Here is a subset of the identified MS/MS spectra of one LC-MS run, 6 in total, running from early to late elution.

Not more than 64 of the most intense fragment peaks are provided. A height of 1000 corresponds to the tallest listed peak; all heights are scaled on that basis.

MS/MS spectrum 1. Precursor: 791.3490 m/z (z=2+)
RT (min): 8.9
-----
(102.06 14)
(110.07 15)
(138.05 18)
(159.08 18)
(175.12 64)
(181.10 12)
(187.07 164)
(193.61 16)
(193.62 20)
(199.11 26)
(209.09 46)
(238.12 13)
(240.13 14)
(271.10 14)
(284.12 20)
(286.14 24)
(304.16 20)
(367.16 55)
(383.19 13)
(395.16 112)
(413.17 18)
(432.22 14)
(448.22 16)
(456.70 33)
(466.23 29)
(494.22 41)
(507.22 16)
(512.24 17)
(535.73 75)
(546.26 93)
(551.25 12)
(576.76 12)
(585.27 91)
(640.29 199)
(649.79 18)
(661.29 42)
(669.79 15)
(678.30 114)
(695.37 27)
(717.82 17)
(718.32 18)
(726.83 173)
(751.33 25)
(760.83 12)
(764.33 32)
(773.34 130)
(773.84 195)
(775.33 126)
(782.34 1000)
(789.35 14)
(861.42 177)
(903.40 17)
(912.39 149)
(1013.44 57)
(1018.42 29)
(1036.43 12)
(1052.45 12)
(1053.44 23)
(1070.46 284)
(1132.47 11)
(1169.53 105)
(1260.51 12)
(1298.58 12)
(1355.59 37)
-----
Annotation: y1 (175.12), y2 (304.16), y3 (432.22), y4 (546.26), y5 (661.29), y6 (775.33), y7 (912.39), y7²⁺ (456.70), y8 (1013.44), y8²⁺ (507.22), y9 (1070.46), y9²⁺ (535.73), y10 (1169.53), y10²⁺ (585.27), y11 (1298.58), y11²⁺ (649.79), y12 (1355.59), y12²⁺ (678.30), y13²⁺ (726.83), b3 (284.12), b4 (413.17), b5 (512.24), b10 (1036.43), y9-H2O (1052.45), y9-NH3 (1053.44), y10-NH3²⁺ (576.76), y12-NH3²⁺ (669.79), y13-H2O²⁺ (717.82), y13-NH3²⁺ (718.32), b2-H2O (209.09), b4-H2O (395.16), b5-H2O (494.22), b6-H2O (551.25), b8-H2O (789.35), b9-H2O (903.40), b10-H2O (1018.42), b11-H2O (1132.47), b12-H2O (1260.51), a1 (102.06), a2 (199.11), p-H2O²⁺ (782.34), int GT (159.08), int GE (187.07), int GEV (286.14), int PGEV (383.19), imm(H) (110.07)
Best match: EPGEVGTHNDNQER
Confidence: very high
Precursor mass error: +1.2 ppm | Species: Homo sapiens

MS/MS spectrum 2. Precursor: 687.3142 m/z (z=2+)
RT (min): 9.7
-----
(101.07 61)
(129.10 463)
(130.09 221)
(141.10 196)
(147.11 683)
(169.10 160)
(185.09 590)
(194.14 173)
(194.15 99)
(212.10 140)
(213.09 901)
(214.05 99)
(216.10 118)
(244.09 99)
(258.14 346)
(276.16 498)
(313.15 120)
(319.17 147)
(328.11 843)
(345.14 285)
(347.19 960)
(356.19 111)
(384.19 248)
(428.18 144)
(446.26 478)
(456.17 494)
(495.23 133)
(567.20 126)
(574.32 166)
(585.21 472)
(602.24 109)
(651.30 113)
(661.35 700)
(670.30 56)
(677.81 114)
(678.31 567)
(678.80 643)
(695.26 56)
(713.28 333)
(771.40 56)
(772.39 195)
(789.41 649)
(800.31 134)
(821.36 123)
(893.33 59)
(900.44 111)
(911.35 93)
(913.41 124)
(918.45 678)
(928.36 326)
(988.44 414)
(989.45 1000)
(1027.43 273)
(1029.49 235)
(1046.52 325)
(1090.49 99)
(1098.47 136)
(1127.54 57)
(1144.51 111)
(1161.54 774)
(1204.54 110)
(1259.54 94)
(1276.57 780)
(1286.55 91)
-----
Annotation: y1 (147.11), y2 (276.16), y3 (347.19), y4 (446.26), y5 (574.32), y6 (661.35), y7 (789.41), y8 (918.45), y9 (1046.52), y10 (1161.54), y11 (1276.57), b2 (213.09), b3 (328.11), b4 (456.17), b5 (585.21), b6 (713.28), b7 (800.31), b8 (928.36), b9 (1027.43), b10 (1098.47), y1-H2O (129.10), y1-NH3 (130.09), y2-H2O (258.14), y7-H2O (771.40), y7-NH3 (772.39), y8-H2O (900.44), y9-NH3 (1029.49), y10-NH3 (1144.51), y11-NH3 (1259.54), b5-H2O (567.20), b6-H2O (695.26), b8-NH3 (911.35), a2 (185.09), a4 (428.18), p-H2O²⁺ (678.31), p-NH3²⁺ (678.80), int QS (216.10), int DQ (244.09), int EQS (345.14), imm(Q) (101.07)
Best match: PDDQEQSQVAEK
Confidence: very high
Precursor mass error: +2.3 ppm | Species: Homo sapiens

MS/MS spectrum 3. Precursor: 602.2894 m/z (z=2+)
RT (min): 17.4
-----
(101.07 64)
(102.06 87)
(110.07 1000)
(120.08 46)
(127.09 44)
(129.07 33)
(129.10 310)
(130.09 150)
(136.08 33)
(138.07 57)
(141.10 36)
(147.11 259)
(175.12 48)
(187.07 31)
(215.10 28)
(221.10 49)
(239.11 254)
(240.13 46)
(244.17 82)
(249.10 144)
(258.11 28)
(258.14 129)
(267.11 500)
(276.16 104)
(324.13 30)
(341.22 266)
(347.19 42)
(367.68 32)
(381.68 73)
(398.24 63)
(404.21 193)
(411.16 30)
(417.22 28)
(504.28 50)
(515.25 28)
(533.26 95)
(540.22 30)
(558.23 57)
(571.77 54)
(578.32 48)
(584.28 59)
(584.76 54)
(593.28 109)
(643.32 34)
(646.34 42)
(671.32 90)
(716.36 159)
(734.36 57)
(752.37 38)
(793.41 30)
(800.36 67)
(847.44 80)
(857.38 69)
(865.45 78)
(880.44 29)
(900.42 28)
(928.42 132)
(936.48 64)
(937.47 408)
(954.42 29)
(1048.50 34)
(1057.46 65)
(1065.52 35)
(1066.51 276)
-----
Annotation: y1 (147.11), y2 (276.16), y3 (347.19), y4 (404.21), y5 (533.26), y6 (646.34), y7 (793.41), y8 (880.44), y9 (937.47), y10 (1066.51), b2 (267.11), b3 (324.13), b4 (411.16), b5 (558.23), b6 (671.32), b7 (800.36), b8 (857.38), b9 (928.42), b10 (1057.46), y1-H2O (129.10), y1-NH3 (130.09), y2-H2O (258.14), y5-H2O (515.25), y10-H2O (1048.50), b2-H2O (249.10), b5-H2O (540.22), a2 (239.11), a6 (643.32), a9 (900.42), p-H2O²⁺ (593.28), int GA-CO (101.07), int GA (129.07), int EG (187.07), int Q(+0.98)GA (258.11), imm(E) (102.06), imm(H) (110.07), imm(F) (120.08)
Best match: HEGSFIQ(+0.98)GAEK
Confidence: very high
Precursor mass error: +6.2 ppm | Species: Homo sapiens

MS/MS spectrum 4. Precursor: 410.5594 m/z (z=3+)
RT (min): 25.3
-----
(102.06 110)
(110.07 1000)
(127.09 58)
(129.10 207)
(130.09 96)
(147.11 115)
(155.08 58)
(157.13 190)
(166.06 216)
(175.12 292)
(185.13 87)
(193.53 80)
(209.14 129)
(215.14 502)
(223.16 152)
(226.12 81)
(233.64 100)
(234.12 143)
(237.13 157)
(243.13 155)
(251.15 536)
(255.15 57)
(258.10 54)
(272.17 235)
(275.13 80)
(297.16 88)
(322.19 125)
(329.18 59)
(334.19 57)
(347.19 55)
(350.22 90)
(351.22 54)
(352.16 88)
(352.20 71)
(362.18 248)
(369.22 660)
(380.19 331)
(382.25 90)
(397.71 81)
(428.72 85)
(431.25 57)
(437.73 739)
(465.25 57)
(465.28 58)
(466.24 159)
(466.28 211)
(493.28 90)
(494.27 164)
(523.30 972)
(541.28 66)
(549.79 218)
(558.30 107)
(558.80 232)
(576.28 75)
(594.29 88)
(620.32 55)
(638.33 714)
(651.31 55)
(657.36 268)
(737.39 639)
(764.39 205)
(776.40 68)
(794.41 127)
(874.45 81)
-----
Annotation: y1 (175.12), y2 (272.17), y3 (369.22), y4 (466.28), y4²⁺ (233.64), y5 (523.30), y6 (638.33), y7 (737.39), y8 (874.45), y8²⁺ (437.73), y9²⁺ (494.27), y10²⁺ (558.80), b2 (243.13), b4 (493.28), b7 (764.39), y2-NH3 (255.15), y3-H2O (351.22), y3-NH3 (352.20), y6-H2O (620.32), y8-H2O²⁺ (428.72), y10-H2O²⁺ (549.79), a2 (215.14), a4 (465.28), int GP-CO (127.09), int GP (155.08), int HV-CO (209.14), int LH-CO (223.16), int HV (237.13), int LH (251.15), int LHV (350.22), int HVD (352.16), int ELH-H2O (362.18), int ELH (380.19), int LHVD (465.25), imm(E) (102.06), imm(H) (110.07)
Best match: LELHVDGPPPR
Confidence: very high
Precursor mass error: -0.0 ppm | Species: Homo sapiens

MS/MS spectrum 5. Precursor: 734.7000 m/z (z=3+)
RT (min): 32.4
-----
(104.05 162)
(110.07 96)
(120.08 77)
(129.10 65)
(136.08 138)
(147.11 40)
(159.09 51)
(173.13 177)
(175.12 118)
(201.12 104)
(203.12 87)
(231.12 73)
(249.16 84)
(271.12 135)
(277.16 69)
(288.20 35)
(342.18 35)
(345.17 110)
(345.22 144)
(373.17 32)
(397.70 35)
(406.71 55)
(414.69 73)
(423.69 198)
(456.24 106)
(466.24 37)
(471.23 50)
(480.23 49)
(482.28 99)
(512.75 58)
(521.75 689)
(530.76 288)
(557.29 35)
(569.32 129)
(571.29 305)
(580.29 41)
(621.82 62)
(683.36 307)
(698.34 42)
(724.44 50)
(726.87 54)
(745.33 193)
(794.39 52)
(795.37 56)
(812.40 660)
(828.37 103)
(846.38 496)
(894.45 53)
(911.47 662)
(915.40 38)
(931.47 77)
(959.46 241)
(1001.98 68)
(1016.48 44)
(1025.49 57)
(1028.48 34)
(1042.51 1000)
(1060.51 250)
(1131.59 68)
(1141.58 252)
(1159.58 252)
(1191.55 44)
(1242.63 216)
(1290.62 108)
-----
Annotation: y1 (175.12), y2 (288.20), y3 (345.22), y4 (482.28), y5 (569.32), y6 (683.36), y6²⁺ (342.18), y7 (812.40), y7²⁺ (406.71), y8 (911.47), y8²⁺ (456.24), y9 (1042.51), y9²⁺ (521.75), y10 (1141.58), y10²⁺ (571.29), y11 (1242.63), y11²⁺ (621.82), y7-H2O (794.39), y7-NH3 (795.37), y7-H2O²⁺ (397.70), y8-NH3 (894.45), y9-NH3 (1025.49), b4-CH4SO (466.24), int TV-CO (173.13), int TV (201.12), int VM-CO (203.12), int VM (231.12), imm(M) (104.05), imm(H) (110.07)
Best match: (+42.01)-M(+15.99)RPSTDTITVMVENSHGLR
Confidence: high
Precursor mass error: +9.7 ppm

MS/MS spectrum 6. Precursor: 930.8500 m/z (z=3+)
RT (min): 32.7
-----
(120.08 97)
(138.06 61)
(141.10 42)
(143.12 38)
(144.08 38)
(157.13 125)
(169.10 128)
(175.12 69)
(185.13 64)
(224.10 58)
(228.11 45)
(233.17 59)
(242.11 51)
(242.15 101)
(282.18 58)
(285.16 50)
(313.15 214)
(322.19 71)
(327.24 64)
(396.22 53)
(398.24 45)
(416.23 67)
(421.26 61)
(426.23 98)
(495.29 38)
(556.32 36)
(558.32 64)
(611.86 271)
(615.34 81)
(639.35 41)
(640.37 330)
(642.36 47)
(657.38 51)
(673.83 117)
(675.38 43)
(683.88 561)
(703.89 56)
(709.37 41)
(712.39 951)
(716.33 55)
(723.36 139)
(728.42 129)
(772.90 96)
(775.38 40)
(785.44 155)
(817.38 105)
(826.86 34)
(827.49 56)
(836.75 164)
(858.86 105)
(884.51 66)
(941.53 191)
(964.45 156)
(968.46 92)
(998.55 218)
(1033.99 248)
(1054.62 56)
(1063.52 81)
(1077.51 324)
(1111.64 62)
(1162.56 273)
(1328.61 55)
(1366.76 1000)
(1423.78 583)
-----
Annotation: y1 (175.12), y2 (322.19), y3 (421.26), y4 (558.32), y5 (657.38), y6 (728.42), y7 (827.49), y8 (941.53), y9 (1054.62), y11²⁺ (611.86), y13 (1366.76), y13²⁺ (683.88), y13-NH3²⁺ (675.38), b12-H2O²⁺ (703.89), int GSP-H2O (224.10), int GSP (242.11), int PAI (282.18), int NVA (285.16), int GSPA (313.15), int VKV (327.24), int PAIN (396.22), int AINV (398.24), int PAINV (495.29), imm(F) (120.08)
Best match: (+42.01)-C(+57.02)PLMVKVLDAVRGSPAINVAVHVFR
Confidence: high
Precursor mass error: +3.0 ppm | Species: Homo sapiens

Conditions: Species sampled: Homo sapiens. Sample details: material: blood plasma. Proteins were proteolysed with trypsin. Fragmentation method: HCD.